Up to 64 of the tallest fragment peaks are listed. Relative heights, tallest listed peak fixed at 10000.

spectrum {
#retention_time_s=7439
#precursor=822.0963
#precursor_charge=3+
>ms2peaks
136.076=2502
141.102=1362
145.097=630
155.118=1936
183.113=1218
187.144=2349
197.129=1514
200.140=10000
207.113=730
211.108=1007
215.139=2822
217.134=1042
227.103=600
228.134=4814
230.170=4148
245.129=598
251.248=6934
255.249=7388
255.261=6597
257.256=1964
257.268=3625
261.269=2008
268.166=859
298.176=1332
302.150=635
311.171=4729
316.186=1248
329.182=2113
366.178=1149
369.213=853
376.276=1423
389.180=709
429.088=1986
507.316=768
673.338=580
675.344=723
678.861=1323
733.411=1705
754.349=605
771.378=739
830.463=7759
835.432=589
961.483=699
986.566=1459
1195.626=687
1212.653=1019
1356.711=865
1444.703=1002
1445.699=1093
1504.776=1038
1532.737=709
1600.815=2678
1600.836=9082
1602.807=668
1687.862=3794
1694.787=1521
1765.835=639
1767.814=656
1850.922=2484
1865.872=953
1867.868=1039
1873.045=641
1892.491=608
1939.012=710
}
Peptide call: NITLTAYSPFGSPERPPEMK(tmt)
Certainty: confident, 99%
Modified residues: a TMT 6/10/11-plex tag on K20
Fragment ions: imm Y (136.076), internal IT-CO (187.144), internal IT-H2O (197.129), a2 (200.140), b2-NH3 (211.108), internal IT (215.139), internal PF-CO (217.134), internal PE (227.103), b2 (228.134), cleaved tag (230.170), internal PF (245.129), internal TLT-H2O (298.176), internal PFG (302.150), b3-H2O (311.171), internal TLT (316.186), b3 (329.182), y1 (376.276), internal SPFG (389.180), y2 (507.316), y10^2 (678.861), y4 (733.411), y5 (830.463), y13-H2O^2 (835.432), y6 (986.566), y8-NH3 (1195.626), y8 (1212.653), y10 (1356.711), y12 (1600.836), y13 (1687.862), y14 (1850.922)

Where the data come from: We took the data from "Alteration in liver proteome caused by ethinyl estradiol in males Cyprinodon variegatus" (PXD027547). Sample from Cyprinodon variegatus. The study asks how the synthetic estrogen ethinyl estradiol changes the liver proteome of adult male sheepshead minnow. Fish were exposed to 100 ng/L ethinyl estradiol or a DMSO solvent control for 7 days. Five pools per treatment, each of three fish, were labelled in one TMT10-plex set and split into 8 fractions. Sample details: run type: fraction series; material: liver; sex: male; TMT mix: 5 ethinyl estradiol 100 ng/L pools and 5 solvent control (DMSO) pools; time: 7 days exposure. Protease used: trypsin. Source instrument: LTQ Orbitrap Elite.